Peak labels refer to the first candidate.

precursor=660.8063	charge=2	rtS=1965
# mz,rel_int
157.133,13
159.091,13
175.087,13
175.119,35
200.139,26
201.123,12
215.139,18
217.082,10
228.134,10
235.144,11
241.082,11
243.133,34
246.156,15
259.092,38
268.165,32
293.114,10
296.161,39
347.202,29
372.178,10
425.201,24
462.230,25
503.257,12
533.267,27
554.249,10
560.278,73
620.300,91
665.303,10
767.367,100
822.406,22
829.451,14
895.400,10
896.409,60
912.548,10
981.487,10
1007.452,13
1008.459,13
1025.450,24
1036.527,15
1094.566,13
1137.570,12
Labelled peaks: y1+ 175.119 | int IE-CO 215.139 | int EE-H2O 241.082 | int IE 243.133 | int EE 259.092 | a3+ 268.165 | b3+ 296.161 | y3+ 347.202 | int IEE 372.178 | b4+ 425.201 | y4+ 462.230 | y5+ 533.267 | b5+ 554.249 | y6+ 620.300 | y7+ 767.367 | y8+ 896.409 | y9-H2O+ 1007.452 | y9-H2O+ isotope 1008.459 | y9+ 1025.450
Rank 1: [-17.0265]-QAIEEFSADATR (confidence 99%)
Formula: C56H85N15O22
Theoretical neutral mass: 1319.5994 Da
Explained intensity: 65%
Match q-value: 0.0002

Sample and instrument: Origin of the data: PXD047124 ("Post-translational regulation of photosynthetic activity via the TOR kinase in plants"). The material is from Nicotiana benthamiana. Sample conditions: material: leaf; treatment: biotin labelling; time: 2 h; extract: streptavidin enrichment of biotinylated proteins. Enzymatic digestion was performed using trypsin. The instrument in this experiment was Q Exactive; ions were fragmented by HCD.